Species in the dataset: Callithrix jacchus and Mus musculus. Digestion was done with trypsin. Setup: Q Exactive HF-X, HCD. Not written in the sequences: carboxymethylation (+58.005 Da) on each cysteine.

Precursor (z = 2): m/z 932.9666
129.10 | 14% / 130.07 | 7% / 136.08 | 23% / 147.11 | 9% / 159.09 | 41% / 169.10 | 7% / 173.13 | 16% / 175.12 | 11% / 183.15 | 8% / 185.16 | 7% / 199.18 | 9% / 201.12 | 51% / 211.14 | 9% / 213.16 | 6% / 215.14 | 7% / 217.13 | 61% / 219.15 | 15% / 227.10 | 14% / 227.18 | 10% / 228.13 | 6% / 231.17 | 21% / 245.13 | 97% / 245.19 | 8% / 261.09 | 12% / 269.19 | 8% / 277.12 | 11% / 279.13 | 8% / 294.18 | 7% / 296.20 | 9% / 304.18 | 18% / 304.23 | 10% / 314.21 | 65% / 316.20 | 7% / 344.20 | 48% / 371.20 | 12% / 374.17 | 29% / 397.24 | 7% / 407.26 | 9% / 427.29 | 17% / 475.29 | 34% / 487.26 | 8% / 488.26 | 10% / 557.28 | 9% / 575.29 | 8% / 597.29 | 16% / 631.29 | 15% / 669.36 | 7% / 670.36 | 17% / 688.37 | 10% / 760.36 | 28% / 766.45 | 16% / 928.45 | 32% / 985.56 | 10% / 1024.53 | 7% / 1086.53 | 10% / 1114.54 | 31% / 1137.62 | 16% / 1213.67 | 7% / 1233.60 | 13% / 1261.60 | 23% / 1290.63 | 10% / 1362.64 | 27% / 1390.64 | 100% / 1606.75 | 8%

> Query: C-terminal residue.
L/I = leucine or isoleucine.

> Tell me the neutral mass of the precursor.
1863.919 Da, calculated as (m/z − 1.00728) × 2.

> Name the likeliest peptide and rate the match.
DRVPEYPAWFEPFVI, probability 99%

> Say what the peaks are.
{"136.08": "immonium Y", "159.09": "immonium W", "213.16": "y2-H2O", "231.17": "y2", "344.20": "internal PFV", "371.20": "b3", "374.17": "internal FEP", "475.29": "y4", "631.29": "internal PAWFE", "760.36": "b6", "928.45": "b8", "1086.53": "a9", "1114.54": "b9", "1233.60": "a10", "1261.60": "b10", "1362.64": "a11", "1390.64": "b11"}